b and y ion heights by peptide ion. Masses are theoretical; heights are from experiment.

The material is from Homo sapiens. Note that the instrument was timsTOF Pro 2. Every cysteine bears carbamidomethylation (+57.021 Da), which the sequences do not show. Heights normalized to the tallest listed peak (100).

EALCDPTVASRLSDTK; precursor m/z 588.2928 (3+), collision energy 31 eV
(1174.6426 28) y11
(976.5422 23) y9
(877.4738 14) y8
(817.4144 24) y15 2+
(806.4366 23) y7
(781.8958 6) y14 2+
(725.3538 100) y13 2+
(719.4046 12) y6
(645.3384 58) y12 2+
(589.2286 16) b5
(587.8250 92) y11 2+
(539.2986 23) y10 2+
(474.2017 17) b4
(450.2195 50) y4
(363.1874 18) y3
(314.1711 19) b3
(248.1605 30) y2
(201.0870 26) b2

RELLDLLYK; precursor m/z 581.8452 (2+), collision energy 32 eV
(1016.5775 32) b8
(1006.5819 2) y8
(877.5393 1) y7
(853.5142 100) b7
(764.4553 4) y6
(740.4301 80) b6
(651.3712 5) y5
(627.3461 94) b5
(536.3442 29) y4
(512.3191 8) b4
(423.2602 20) y3
(399.2350 5) b3
(310.1761 37) y2
(286.1510 8) b2

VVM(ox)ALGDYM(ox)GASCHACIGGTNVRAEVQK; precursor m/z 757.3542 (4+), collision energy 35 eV
(1271.7067 18) y12
(1249.0544 100) y23 2+
(1163.0303 48) y21 2+
(1081.4987 39) y20 2+
(1012.4478 30) b9
(1007.9809 82) y19 2+
(943.5320 40) y8
(865.4124 41) b8
(751.8908 60) y14 2+
(716.3723 45) y13 2+
(587.3221 46) b6
(530.3007 72) b5
(417.2166 72) b4
(374.2398 82) y3
(346.1795 73) b3
(275.1714 66) y2

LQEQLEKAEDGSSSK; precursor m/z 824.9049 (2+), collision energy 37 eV
(1407.6598 53) y13
(1184.5793 48) b10
(1150.5586 57) y11
(1069.5524 53) b9
(940.5098 87) b8
(780.3370 100) y8
(612.3351 88) b5
(580.2573 38) y6
(499.2511 19) b4
(465.2303 54) y5

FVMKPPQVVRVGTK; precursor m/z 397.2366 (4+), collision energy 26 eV
(1080.6525 22) y10
(983.5997 61) y9
(886.5469 86) y8
(659.4199 100) y6
(492.3035 86) y9 2+

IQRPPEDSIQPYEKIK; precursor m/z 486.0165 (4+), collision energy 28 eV
(1036.5422 44) b9
(1018.5931 11) y8
(923.4581 53) b8
(905.5091 7) y7
(841.4308 37) b14 2+
(836.4261 57) b7
(777.4505 100) y6
(772.4037 59) y13 2+
(680.3978 46) y5
(631.3304 22) b11 2+
(553.3162 25) y9 2+
(518.7747 50) b9 2+
(517.3344 46) y4
(462.2327 70) b8 2+
(418.7167 31) b7 2+
(398.2510 38) b3
(389.2289 39) y6 2+
(388.2918 39) y3

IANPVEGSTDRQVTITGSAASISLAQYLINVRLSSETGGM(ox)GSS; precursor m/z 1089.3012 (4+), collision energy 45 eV
(1479.2826 30) b29 2+
(1468.7390 4) b14
(1397.6326 44) y14
(1367.6914 31) b13
(1284.6669 50) b26 2+
(1283.5896 23) y13
(1229.1182 4) y24 2+
(1220.6376 58) b25 2+
(1184.5212 41) y12
(1128.5769 40) b23 2+
(1085.0609 48) b22 2+
(1028.5189 56) b21 2+
(1028.4200 4) y11
(949.4843 24) b19 2+
(893.9356 34) y17 2+
(841.9390 35) b16 2+
(828.3040 31) y9
(791.4152 5) b15 2+
(741.2720 45) y8
(734.8732 41) b14 2+
(699.3199 35) y14 2+
(681.3566 29) b7
(642.2985 9) y13 2+
(634.8151 33) b12 2+
(624.3351 32) b6
(612.2294 48) y7
(511.1817 100) y6
(495.2926 46) b5
(454.1602 26) y5
(397.1388 43) y4
(299.1714 60) b3
(250.1034 20) y3

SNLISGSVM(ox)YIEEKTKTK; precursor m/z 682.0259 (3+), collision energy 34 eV
(1068.5031 55) b10
(949.4824 50) b17 2+
(898.9586 41) b16 2+
(865.4557 62) y15 2+
(834.9111 31) b15 2+
(808.9136 91) y14 2+
(784.3873 58) b14 2+
(765.3976 88) y13 2+
(736.8869 100) y12 2+
(572.3038 45) b6
(515.2824 75) b5
(428.2504 44) b4
(315.1663 86) b3

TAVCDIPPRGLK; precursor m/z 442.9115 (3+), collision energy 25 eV
(1067.5303 12) b10
(1055.5667 11) y9
(1010.5088 8) b9
(895.5359 20) y8
(780.5090 12) y7
(667.4250 100) y6
(660.3021 16) b6
(613.3397 25) y11 2+
(590.8108 7) b11 2+
(577.8212 24) y10 2+
(570.3722 16) y5
(547.2181 7) b5
(528.2869 39) y9 2+
(505.7580 19) b9 2+
(473.3195 8) y4
(448.2716 17) y8 2+
(390.7581 13) y7 2+
(334.2161 26) y6 2+

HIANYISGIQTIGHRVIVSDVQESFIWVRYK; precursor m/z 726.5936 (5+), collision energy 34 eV
(1454.7791 4) y11
(1383.2222 3) b25 2+
(1355.7107 2) y10
(1330.7190 7) y22 2+
(1266.1719 13) b23 2+
(1227.6521 8) y9
(1216.1659 7) y20 2+
(1198.6215 1) b11
(1159.6239 7) y19 2+
(1131.1132 4) y18 2+
(1098.6095 10) y8
(1097.5739 11) b10
(1088.0870 4) b20 2+
(1011.5775 9) y7
(984.5331 9) y16 2+
(969.5153 11) b9
(934.9989 12) y15 2+
(878.4568 8) y14 2+
(864.5090 7) y6
(856.4312 42) b8
(828.9227 5) y13 2+
(799.4097 9) b7
(785.4066 8) y12 2+
(753.3966 8) b14 2+
(751.4250 24) y5
(727.8932 15) y11 2+
(712.3777 19) b6
(678.3589 8) y10 2+
(614.3297 8) y9 2+
(599.8144 9) b11 2+
(599.2936 100) b5
(565.3456 9) y4
(549.8083 9) y8 2+
(485.2613 12) b9 2+
(466.2773 6) y3
(436.2303 51) b4
(432.7581 13) y6 2+
(400.2085 29) b7 2+
(376.2161 11) y5 2+
(356.6925 11) b6 2+
(310.1761 6) y2
(300.1505 12) b5 2+
(251.1503 9) b2

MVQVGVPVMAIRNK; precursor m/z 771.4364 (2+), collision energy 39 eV
(1311.7566 21) y12
(1183.6980 18) y11
(1084.6295 15) y10
(1027.6082 6) y9
(941.4947 21) b9
(928.5397 100) y8
(831.4869 2) y7
(732.4185 21) y6
(711.3858 10) b7
(614.3331 15) b6
(530.3409 22) y4
(515.2646 17) b5
(458.2432 23) b4
(417.2568 10) y3
(359.1747 18) b3

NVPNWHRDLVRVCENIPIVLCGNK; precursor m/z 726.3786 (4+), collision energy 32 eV
(1156.6077 16) b19 2+
(1127.6241 8) y10
(1107.0735 10) b18 2+
(1078.0774 8) y18 2+
(1050.5314 9) b17 2+
(1013.5812 5) y9
(1002.0051 52) b16 2+
(945.4630 32) b15 2+
(942.5133 12) y16 2+
(900.4971 69) y8
(888.4415 3) b14 2+
(836.4371 6) y14 2+
(803.4444 20) y7
(694.3707 11) b11 2+
(690.3604 34) y6
(611.2936 9) b5
(591.2919 15) y5
(507.2943 17) y9 2+
(478.2079 30) y4
(450.7522 100) y8 2+
(345.6838 17) y6 2+
(318.1772 6) y3
(296.1496 10) y5 2+
(214.1186 16) b2

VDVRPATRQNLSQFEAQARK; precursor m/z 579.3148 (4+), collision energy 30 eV
(977.5163 34) y8
(906.9712 35) b16 2+
(895.5108 28) b8
(871.4526 33) b15 2+
(849.4577 6) y7
(806.9313 20) b14 2+
(733.3972 33) b13 2+
(702.3893 86) y6
(669.3679 22) b12 2+
(646.3413 9) y11 2+
(625.8518 44) b11 2+
(573.3467 100) y5
(569.3098 33) b10 2+
(502.3096 28) y4
(448.2591 21) b8 2+
(425.2325 32) y7 2+
(374.2510 23) y3
(303.2139 24) y2
(287.1770 36) y5 2+

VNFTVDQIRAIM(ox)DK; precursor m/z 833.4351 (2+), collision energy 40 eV
(1452.7516 49) y12
(1404.7303 45) b12
(1305.6831 55) y11
(1257.6949 57) b11
(1204.6354 28) y10
(1144.6110 57) b10
(1105.5670 13) y9
(990.5401 66) y8
(862.4815 46) y7
(804.3887 84) b7
(749.3975 47) y6
(593.2963 64) y5
(561.3031 55) b5
(522.2592 30) y4
(462.2347 81) b4
(409.1751 97) y3
(262.1397 33) y2
(214.1186 100) b2